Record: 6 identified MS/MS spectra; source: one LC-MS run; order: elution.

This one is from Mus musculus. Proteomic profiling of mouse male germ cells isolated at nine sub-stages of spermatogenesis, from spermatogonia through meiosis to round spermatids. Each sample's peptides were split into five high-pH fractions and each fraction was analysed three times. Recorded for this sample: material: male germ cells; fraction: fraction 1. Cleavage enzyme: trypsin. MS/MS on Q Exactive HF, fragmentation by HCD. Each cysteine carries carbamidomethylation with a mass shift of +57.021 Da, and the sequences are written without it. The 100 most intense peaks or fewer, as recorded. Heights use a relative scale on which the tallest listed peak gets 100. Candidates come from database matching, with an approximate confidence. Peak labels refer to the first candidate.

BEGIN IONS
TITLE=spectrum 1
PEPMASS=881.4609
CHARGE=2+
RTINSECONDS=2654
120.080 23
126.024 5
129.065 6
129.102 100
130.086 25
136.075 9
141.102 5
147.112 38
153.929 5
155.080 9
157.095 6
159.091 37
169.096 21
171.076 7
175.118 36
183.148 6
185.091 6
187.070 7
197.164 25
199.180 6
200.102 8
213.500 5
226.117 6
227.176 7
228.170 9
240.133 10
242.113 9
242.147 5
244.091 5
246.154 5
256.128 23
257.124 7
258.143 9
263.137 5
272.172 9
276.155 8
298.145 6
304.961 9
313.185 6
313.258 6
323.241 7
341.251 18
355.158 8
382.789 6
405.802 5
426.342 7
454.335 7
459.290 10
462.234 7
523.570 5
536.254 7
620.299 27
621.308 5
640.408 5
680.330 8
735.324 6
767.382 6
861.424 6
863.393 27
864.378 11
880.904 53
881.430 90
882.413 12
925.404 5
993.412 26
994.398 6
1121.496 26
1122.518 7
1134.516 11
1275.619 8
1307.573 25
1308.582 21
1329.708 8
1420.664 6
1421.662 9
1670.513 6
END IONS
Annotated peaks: [(147.112, "y(1) +K"), (276.155, "y(2) +E"), (462.234, "y(3) +W"), (620.299, "y(5) +GT"), (735.324, "y(6) +N[+0.9840]"), (864.378, "y(7) +E"), (993.412, "y(8) +E"), (1121.496, "y(9) +K"), (1307.573, "y(10) +W"), (1420.664, "y(11) +I"), (767.382, "y(12)(2+) +I"), (228.170, "b(2) +KV"), (341.251, "b(3) +I"), (454.335, "b(4) +I"), (640.408, "b(5) +W"), (129.102, "y(1)-H2O"), (130.086, "y(1)-NH3"), (258.143, "y(2)-H2O"), (323.241, "b(3)-H2O"), (313.258, "a(3)"), (426.342, "a(4)"), (159.091, "imm(W)"), (1308.582, "y(10) 13C"), (1421.662, "y(11) 13C")]
Rank 1: KVIIWKEEN[+0.9840]GTWEK at M+1 (confidence 90%)

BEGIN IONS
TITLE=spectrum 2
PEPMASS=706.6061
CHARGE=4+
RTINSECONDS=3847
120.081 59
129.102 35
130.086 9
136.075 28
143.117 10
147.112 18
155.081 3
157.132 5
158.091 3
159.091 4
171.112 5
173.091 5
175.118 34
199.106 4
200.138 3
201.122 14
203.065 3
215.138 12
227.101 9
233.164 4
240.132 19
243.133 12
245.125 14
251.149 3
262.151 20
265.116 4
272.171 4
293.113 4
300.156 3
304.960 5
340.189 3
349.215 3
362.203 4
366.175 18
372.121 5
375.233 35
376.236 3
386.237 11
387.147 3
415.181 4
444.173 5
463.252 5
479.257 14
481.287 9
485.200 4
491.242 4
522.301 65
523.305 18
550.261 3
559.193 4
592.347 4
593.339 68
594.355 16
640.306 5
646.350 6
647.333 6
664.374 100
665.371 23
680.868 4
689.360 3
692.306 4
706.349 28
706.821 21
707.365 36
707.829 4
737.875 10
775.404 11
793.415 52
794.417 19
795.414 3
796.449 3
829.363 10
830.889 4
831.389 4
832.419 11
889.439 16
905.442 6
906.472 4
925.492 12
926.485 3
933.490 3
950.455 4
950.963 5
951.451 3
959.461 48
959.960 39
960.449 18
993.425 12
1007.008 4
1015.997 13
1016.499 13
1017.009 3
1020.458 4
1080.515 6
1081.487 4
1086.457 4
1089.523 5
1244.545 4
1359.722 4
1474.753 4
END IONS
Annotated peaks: [(175.118, "y(1) +R"), (262.151, "y(2) +S"), (375.233, "y(3) +L"), (522.301, "y(4) +F"), (593.339, "y(5) +A"), (664.374, "y(6) +A"), (793.415, "y(7) +E"), (386.237, "b(3) +KEK"), (796.449, "b(7)"), (925.492, "b(8) +E"), (463.252, "b(8)(2+)"), (1359.722, "b(12)"), (1474.753, "b(13) +N[+0.9840]"), (737.875, "b(13)(2+)"), (959.461, "b(18)(2+)"), (1015.997, "b(19)(2+) +L"), (1080.515, "b(20)(2+) +E"), (158.091, "y(1)-NH3"), (245.125, "y(2)-NH3"), (775.404, "y(7)-H2O"), (240.132, "b(2)-H2O"), (950.455, "b(18)-H2O(2+)"), (1007.008, "b(19)-H2O(2+)"), (155.081, "internal-GP"), (199.106, "internal-PE-CO"), (201.122, "internal-LS"), (203.065, "internal-SD"), (215.138, "internal-EL-CO"), (227.101, "internal-PE"), (243.133, "internal-EL"), (251.149, "internal-HL"), (366.175, "internal-HLN[+0.9840]"), (387.147, "internal-PSSD"), (550.261, "internal-PSHLN[+0.9840]"), (120.081, "imm(F)"), (376.236, "y(3) 13C"), (523.305, "y(4) 13C"), (794.417, "y(7) 13C"), (795.414, "y(7) 13C2"), (950.963, "b(18)-H2O(2+) 13C"), (959.960, "b(18)(2+) 13C"), (1016.499, "b(19)(2+) 13C"), (1017.009, "b(19)(2+) 13C2")]
Rank 1: KEKPELAEPSHLN[+0.9840]GPSSDLEAAFLSR (confidence 95%)

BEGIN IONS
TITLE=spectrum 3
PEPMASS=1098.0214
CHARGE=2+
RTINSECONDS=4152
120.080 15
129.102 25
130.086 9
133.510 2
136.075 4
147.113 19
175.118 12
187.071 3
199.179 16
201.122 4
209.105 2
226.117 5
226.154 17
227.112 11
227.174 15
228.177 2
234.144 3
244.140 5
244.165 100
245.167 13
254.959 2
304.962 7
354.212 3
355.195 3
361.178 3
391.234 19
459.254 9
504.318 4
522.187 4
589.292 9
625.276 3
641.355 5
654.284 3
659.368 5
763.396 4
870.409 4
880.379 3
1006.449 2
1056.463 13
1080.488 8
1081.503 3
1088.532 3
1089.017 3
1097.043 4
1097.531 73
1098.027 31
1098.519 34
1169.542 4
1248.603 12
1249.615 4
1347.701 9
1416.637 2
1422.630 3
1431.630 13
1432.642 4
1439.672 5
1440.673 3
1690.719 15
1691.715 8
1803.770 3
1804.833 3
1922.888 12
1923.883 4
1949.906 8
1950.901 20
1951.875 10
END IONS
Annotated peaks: [(147.113, "y(1) +K"), (244.165, "y(2) +P"), (391.234, "y(3) +F"), (504.318, "y(4) +I"), (763.396, "y(7) +SGD"), (244.140, "b(2) +SR"), (870.409, "b(8)"), (1056.463, "b(10) +AD"), (1169.542, "b(11) +L"), (1431.630, "b(13) +FD"), (1690.719, "b(16) +SGD"), (1950.901, "b(18) +IF"), (129.102, "y(1)-H2O"), (130.086, "y(1)-NH3"), (226.154, "y(2)-H2O"), (227.112, "b(2)-NH3"), (1922.888, "a(18)"), (1088.532, "precursor-H2O(2+)"), (1089.017, "precursor-NH3(2+)"), (187.071, "internal-AD"), (226.117, "internal-PQ"), (120.080, "imm(F)"), (245.167, "y(2) 13C"), (1432.642, "b(13) 13C"), (1691.715, "b(16) 13C"), (1923.883, "a(18) 13C")]
Rank 1: SRPQTGNEADLFDSGDIFPK at M+1 (confidence 90%)

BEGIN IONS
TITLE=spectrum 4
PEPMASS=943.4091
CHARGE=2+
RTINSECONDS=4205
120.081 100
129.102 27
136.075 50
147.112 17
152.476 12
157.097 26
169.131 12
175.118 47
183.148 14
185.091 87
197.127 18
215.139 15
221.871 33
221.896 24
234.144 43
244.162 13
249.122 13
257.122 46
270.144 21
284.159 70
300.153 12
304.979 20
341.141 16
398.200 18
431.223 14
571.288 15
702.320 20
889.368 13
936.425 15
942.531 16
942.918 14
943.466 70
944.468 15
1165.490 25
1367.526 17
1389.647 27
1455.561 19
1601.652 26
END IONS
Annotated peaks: [(147.112, "y(1) +K"), (234.144, "y(2) +S"), (889.368, "y(7)"), (1601.652, "y(13)"), (185.091, "b(2) +SP"), (284.159, "b(3) +V"), (431.223, "b(4) +F"), (129.102, "y(1)-H2O"), (571.288, "b(6)-H2O"), (702.320, "b(7)-H2O"), (157.097, "a(2)"), (197.127, "internal-PV"), (120.081, "imm(F)")]
Rank 1: SPVFSAMFEHEMEESK at M+1 (confidence 90%)

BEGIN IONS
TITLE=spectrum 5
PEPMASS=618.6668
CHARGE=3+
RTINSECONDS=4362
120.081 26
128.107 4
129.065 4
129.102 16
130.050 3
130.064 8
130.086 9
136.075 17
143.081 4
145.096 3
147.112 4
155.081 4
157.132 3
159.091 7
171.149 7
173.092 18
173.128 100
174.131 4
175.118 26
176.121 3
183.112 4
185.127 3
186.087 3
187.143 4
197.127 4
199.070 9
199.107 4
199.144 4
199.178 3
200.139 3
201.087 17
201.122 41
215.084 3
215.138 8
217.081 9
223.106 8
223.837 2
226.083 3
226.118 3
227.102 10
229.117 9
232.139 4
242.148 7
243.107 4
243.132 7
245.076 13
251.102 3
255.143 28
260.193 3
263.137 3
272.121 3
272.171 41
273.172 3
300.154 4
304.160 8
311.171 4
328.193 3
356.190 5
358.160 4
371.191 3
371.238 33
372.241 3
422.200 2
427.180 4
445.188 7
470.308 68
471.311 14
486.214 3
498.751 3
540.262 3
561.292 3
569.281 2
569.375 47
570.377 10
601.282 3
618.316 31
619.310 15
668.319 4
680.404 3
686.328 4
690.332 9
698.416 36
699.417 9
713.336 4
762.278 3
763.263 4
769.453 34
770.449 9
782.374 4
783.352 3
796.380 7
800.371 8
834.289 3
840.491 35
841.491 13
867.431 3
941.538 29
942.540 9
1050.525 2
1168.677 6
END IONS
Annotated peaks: [(175.118, "y(1) +R"), (272.171, "y(2) +P"), (371.238, "y(3) +V"), (470.308, "y(4) +V"), (569.375, "y(5) +V"), (698.416, "y(6) +E"), (769.453, "y(7) +A"), (840.491, "y(8) +A"), (941.538, "y(9) +T"), (201.122, "b(2) +TV"), (445.188, "b(4) +N[+0.9840]E"), (686.328, "b(6) +LQ"), (800.371, "b(7) +N"), (255.143, "y(2)-NH3"), (680.404, "y(6)-H2O"), (183.112, "b(2)-H2O"), (427.180, "b(4)-H2O"), (540.262, "b(5)-H2O"), (668.319, "b(6)-H2O"), (783.352, "b(7)-NH3"), (173.128, "a(2)"), (143.081, "internal-AA"), (145.096, "internal-TA-CO"), (155.081, "internal-TA-H2O"), (171.149, "internal-VV-CO"), (173.092, "internal-TA"), (187.143, "internal-LT-CO"), (197.127, "internal-VP"), (199.144, "internal-VV"), (201.087, "internal-AE"), (215.138, "internal-LT"), (217.081, "internal-N[+0.9840]E-CO"), (229.117, "internal-EV"), (242.148, "internal-LQ"), (243.107, "internal-QN"), (243.132, "internal-EL"), (245.076, "internal-N[+0.9840]E"), (272.121, "internal-AAE"), (300.154, "internal-AEV"), (356.190, "internal-LQN"), (358.160, "internal-N[+0.9840]EL"), (371.191, "internal-ELQ"), (486.214, "internal-N[+0.9840]ELQ"), (174.131, "a(2) 13C"), (176.121, "y(1) 13C"), (273.172, "y(2) 13C"), (372.241, "y(3) 13C"), (471.311, "y(4) 13C"), (570.377, "y(5) 13C"), (699.417, "y(6) 13C"), (770.449, "y(7) 13C"), (841.491, "y(8) 13C"), (942.540, "y(9) 13C")]
Rank 1: TVN[+0.9840]ELQNLTAAEVVVPR (confidence 98%)

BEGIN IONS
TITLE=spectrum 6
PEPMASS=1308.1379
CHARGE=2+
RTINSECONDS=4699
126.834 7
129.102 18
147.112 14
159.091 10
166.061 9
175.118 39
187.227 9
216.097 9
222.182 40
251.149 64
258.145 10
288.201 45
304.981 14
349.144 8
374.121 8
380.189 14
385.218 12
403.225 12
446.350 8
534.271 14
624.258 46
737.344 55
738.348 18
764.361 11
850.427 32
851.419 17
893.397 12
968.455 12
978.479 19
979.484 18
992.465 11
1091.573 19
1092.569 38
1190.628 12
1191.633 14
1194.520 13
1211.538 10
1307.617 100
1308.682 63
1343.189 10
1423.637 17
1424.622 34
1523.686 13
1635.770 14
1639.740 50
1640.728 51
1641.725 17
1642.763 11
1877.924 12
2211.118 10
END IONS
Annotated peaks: [(147.112, "y(1) +K"), (403.225, "y(3) +QQ"), (534.271, "y(4) +M"), (764.361, "y(6) +TE"), (893.397, "y(7) +E"), (992.465, "y(8) +V"), (1194.520, "y(10) +SD"), (1423.637, "y(12) +TQ"), (1635.770, "y(14) +LV"), (251.149, "b(2) +LH"), (380.189, "b(3) +E"), (624.258, "b(5) +DE"), (737.344, "b(6) +L"), (850.427, "b(7) +L"), (978.479, "b(8) +Q"), (1091.573, "b(9) +L"), (1190.628, "b(10) +V"), (129.102, "y(1)-H2O"), (258.145, "y(2)-NH3"), (385.218, "y(3)-H2O"), (216.097, "internal-QS"), (738.348, "b(6) 13C"), (979.484, "b(8) 13C"), (1092.569, "b(9) 13C"), (1191.633, "b(10) 13C")]
Rank 1: LHEDELLQLVTQSDVETEMQQK at M+2 (confidence 98%)